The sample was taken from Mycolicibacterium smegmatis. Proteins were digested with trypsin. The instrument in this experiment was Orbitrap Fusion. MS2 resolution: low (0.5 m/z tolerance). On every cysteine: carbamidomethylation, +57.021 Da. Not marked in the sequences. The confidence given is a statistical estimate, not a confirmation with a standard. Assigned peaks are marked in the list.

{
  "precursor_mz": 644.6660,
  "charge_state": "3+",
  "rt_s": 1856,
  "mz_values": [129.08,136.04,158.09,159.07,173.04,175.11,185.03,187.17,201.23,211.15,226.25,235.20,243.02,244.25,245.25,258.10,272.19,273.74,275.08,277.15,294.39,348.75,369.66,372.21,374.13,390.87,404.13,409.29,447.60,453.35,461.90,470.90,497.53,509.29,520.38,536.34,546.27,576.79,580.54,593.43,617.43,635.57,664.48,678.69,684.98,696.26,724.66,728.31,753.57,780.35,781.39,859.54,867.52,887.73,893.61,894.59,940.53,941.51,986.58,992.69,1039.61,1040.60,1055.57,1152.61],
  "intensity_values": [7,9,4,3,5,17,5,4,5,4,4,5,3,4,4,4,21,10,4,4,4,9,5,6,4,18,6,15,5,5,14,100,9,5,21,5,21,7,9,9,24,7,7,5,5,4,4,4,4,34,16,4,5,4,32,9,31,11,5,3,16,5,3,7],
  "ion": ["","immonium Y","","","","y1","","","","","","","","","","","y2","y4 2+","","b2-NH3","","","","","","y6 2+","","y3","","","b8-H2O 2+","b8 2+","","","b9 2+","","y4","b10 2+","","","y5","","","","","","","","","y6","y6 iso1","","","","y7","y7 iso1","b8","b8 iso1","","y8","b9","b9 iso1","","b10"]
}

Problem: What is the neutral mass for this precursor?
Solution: The m/z less the proton mass (1.00728), all multiplied by 3, is 1930.976 Da.

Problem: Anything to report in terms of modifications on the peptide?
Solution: Negative.

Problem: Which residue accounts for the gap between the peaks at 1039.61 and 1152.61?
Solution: The observed gap, 113.00, agrees with the residue mass of leucine or isoleucine (L/I), 113.08.

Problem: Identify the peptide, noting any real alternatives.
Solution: HRETSLTDVIYAHHPR
Match confidence: 0.99
Alternatives: none found